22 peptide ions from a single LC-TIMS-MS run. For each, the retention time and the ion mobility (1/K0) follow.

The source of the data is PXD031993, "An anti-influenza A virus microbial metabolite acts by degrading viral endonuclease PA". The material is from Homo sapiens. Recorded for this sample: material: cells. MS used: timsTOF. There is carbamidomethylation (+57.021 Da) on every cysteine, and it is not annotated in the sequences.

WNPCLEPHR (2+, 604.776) RT 23.6 min; 1/K0 = 0.912
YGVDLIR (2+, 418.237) RT 37.7 min; 1/K0 = 0.793
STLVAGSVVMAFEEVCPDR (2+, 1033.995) RT 79.4 min; 1/K0 = 1.194
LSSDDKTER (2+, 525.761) RT 5.2 min; 1/K0 = 0.870
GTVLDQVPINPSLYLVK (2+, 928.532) RT 79.3 min; 1/K0 = 1.155
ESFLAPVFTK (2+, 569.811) RT 60.2 min; 1/K0 = 0.887
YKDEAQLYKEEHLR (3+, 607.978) RT 14.7 min; 1/K0 = 0.883
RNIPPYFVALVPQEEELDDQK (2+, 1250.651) RT 67.7 min; 1/K0 = 1.306
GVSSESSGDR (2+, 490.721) RT 5.4 min; 1/K0 = 0.807
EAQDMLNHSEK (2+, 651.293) RT 9.4 min; 1/K0 = 0.982
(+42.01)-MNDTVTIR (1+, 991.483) RT 39.0 min; 1/K0 = 1.230
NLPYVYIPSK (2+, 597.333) RT 52.7 min; 1/K0 = 0.931
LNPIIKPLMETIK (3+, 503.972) RT 59.7 min; 1/K0 = 0.815
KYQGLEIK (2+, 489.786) RT 16.1 min; 1/K0 = 0.848
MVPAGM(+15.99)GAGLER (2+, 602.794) RT 19.2 min; 1/K0 = 0.905
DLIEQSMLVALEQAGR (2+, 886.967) RT 85.3 min; 1/K0 = 1.080
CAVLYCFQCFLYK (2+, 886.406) RT 79.2 min; 1/K0 = 1.119
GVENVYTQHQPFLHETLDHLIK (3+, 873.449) RT 55.4 min; 1/K0 = 1.049
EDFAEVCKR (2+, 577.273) RT 13.8 min; 1/K0 = 0.905
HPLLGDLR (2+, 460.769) RT 26.1 min; 1/K0 = 0.847
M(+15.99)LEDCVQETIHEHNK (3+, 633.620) RT 23.4 min; 1/K0 = 0.857
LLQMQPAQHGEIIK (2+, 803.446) RT 32.5 min; 1/K0 = 1.106